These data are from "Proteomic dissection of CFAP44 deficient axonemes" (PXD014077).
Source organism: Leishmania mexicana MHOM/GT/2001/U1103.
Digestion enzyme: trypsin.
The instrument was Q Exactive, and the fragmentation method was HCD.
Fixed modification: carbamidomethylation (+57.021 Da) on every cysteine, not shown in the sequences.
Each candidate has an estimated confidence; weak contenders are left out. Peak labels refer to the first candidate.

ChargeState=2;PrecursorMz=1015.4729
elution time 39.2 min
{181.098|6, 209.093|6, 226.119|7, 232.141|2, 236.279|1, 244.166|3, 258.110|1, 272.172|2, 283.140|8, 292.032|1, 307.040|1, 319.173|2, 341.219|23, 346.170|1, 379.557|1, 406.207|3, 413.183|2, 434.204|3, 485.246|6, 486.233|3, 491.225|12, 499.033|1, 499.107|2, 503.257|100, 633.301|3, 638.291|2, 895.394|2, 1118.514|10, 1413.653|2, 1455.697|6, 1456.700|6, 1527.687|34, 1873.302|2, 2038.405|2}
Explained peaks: y2 = 232.141, y3 = 319.173, y4 = 406.207, y5 = 503.257, b2 = 209.093, b4 = 434.204, b5 = 491.225, b6 = 638.291, b8 = 895.394, b13 = 1527.687, y5-H2O = 485.246, y5-NH3 = 486.233, y10-NH3 = 1118.514, a2 = 181.098, internal PQ = 226.119, internal QE = 258.110, internal PQG = 283.140, internal PTYRD = 633.301
Putative peptide: [Gln->pyro-Glu]-QPPQGFQEPTYRDPSSGR
Confidence: secure, 99%
Modified residues: cyclisation to pyroglutamate on the N-terminus | Chemical formula: C88H128N26O30 | Monoisotopic mass: 2028.9290 Da | Error: +1.1 ppm | Bonds covered: 9 of 17 | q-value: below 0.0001 | From protein: Radial spoke protein 3 (LMXM_27_0520, E9AYV3) | Position in protein: 19-36 | Species: Leishmania mexicana | Neutral mass: 2028.931 Da | Order not shown by the fragments: Q1-P2, P3-Q4, Q7-E8, P9-D13, G17-R18